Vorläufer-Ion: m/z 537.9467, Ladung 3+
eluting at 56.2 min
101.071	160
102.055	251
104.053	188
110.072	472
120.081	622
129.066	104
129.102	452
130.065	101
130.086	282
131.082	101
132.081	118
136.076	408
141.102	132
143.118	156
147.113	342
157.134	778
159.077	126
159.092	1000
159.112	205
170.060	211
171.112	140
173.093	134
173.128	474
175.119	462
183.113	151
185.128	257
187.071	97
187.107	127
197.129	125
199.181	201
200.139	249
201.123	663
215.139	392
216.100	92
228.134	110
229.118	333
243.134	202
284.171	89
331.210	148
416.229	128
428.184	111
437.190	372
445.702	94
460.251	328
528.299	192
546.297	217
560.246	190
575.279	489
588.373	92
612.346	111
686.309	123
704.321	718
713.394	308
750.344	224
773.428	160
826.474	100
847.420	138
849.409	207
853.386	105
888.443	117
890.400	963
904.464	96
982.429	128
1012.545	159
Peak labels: {"102.06": "E immonium", "110.07": "H immonium", "129.10": "y1-H2O+", "130.09": "y1-NH3+", "147.11": "y1+", "201.12": "a2+", "229.12": "b2+", "284.17": "y2+", "612.35": "y5+", "713.39": "y6+", "826.47": "y7+", "1012.55": "y9+"}
Candidate peptides:
1. VEELEGEITTLNHK: 99%
Molecular formula: C69H114N18O26
Intensity explained: 22%
Cleavages seen: 7 of 13
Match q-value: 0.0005
Neutral mass: 1610.818 Da
Apparently also in the isolation window: ALWEDEGVR, charge 2, m/z 537.76; its peaks: y1+ 175.12, b2+ 185.13, y3+ 331.21, y4+ 460.25, y5+ 575.28, y6+ 704.32, y7+ 890.40

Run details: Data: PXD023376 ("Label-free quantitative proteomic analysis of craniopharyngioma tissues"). Taxonomy: Homo sapiens. Label-free proteomic comparison of the two craniopharyngioma subtypes, adamantinomatous (ACP) and papillary (PCP), using frozen tumor tissue. Six ACP and six PCP tumors were each analysed by single-run LC-MS/MS to find subtype-associated protein changes. Experimental condition: material: tumor tissue; clinical group: adamantinomatous craniopharyngioma. Proteins were digested with trypsin. Which instrument and fragmentation? Q Exactive Plus and HCD.